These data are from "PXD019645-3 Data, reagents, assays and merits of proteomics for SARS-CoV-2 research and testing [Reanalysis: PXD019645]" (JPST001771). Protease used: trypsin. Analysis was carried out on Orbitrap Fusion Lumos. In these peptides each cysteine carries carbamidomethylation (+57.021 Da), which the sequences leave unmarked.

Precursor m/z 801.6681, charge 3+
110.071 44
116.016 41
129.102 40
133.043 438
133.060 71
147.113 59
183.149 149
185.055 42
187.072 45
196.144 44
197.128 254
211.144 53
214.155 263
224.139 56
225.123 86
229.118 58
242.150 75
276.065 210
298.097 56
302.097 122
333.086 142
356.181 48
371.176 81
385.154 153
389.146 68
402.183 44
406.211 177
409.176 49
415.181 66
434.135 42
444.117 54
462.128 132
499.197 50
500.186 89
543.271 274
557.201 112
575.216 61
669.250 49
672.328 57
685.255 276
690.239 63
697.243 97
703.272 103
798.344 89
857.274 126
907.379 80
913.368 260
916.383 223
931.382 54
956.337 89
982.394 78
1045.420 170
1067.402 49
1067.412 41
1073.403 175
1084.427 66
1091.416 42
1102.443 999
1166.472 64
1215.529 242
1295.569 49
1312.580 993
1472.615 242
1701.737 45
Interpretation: QLCDGELDCPLGEDEEHCVK
Posterior probability: 99%
Modifications: only the fixed ones
Formula: C96H151N27O39S3
Calculated monoisotopic mass: 2401.9825 Da
Precursor mass error: +0.0 ppm
Bond coverage: 12 of 19
Residues the ladder does not order: Q1-L2, D4-E6, L7-D8, D14-E16, C18-V19
Fragment ions: y9 at 1102.443, y11 at 1312.580, imm C(cam) at 133.043, b6-H2O at 685.255, y4 at 543.271, a2 at 214.155, b8-H2O at 913.368, y10 at 1215.529, y12 at 1472.615, y7 at 916.383, internal-CD at 276.065, y3 at 406.211, b9-H2O at 1073.403, y8 at 1045.420, b3-NH3 at 385.154, internal-PL-CO at 183.149, internal-CDG at 333.086, internal-CDGE at 462.128, internal-DGE at 302.097, b5-NH3 at 557.201, b6 at 703.272, b4-NH3 at 500.186, b7-H2O at 798.344, b2-NH3 at 225.123, internal-CPL at 371.176, b2 at 242.150, internal-LCD at 389.146, internal-DGEL at 415.181, y9-H2O at 1084.427, y1 at 147.113, internal-LD at 229.118, b2-H2O at 224.139, internal-HC at 298.097, b8 at 931.382, internal-PL at 211.144, b4-H2O at 499.197, internal-GE at 187.072, imm H at 110.071, b3 at 402.183, b9 at 1091.416, y1-H2O at 129.102